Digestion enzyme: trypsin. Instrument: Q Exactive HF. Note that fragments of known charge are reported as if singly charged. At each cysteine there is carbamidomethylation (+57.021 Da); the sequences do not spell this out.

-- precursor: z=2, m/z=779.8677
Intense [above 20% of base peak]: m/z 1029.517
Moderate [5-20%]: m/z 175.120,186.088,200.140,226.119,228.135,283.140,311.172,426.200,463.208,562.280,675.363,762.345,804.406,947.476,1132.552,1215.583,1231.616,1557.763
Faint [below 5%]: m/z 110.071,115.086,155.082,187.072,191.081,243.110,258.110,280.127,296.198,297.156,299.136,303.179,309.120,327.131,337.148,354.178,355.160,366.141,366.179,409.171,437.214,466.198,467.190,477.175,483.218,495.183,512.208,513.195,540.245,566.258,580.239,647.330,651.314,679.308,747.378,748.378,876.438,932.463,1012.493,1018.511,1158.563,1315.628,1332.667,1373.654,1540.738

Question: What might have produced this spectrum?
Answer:
* ANGTGEPQEIVCGAR - 0.99

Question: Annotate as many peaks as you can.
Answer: 1029.52 [y9]; 1215.58 [y11]; 226.12 [internal-PQ]; 562.28 [y5]; 804.41 [y7]; 463.21 [y4]; 675.36 [y6]; 186.09 [b2]; 175.12 [y1]; 355.16 [internal-EPQ]; 187.07 [internal-GE]; 1158.56 [y10]; 932.46 [y8]; 327.13 [b4-NH3]; 1373.65 [y13]; 303.18 [y3]; 1012.49 [y9-NH3]; 513.20 [b6-NH3]; 243.11 [b3]; 512.21 [b6-H2O]; 258.11 [internal-QE]

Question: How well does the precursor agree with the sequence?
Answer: From the calculated m/z, 779.8676, an error of +0.2 ppm follows.

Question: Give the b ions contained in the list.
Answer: b2 and b3.